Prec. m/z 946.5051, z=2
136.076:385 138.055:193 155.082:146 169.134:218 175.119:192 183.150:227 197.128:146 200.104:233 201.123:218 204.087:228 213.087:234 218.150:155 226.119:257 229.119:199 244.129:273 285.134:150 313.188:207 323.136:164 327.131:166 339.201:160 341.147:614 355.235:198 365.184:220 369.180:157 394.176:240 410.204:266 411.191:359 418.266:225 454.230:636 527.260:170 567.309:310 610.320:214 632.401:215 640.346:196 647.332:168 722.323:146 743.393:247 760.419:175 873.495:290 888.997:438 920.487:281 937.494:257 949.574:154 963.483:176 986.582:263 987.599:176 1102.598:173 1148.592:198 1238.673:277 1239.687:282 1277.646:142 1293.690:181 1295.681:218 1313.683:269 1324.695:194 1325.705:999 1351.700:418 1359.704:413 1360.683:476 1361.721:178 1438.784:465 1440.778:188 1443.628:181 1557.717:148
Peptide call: DPQLISHDILIMVNQR, probability 0.99
PTMs: none
Monoisotopic mass: 1890.9986 Da
Mass error: -1.5 ppm
Residues the ladder does not order: H7-D8, M12-Q15
Interpreted peaks:
  175.119 y1
  213.087 b2
  323.136 b3-H2O
  339.201 int. PQL
  341.147 b3
  355.235 int. QLI
  454.230 b4
  567.309 b5
  647.332 y5
  743.393 y6-NH3
  760.419 y6
  873.495 y7
  888.997 y15++
  937.494 prec-H2O++
  986.582 y8
  1238.673 y10
  1239.687 y10 iso1
  1325.705 y11
  1359.704 b12-NH3
  1438.784 y12

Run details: The protease here was trypsin. Fragmentation used: HCD.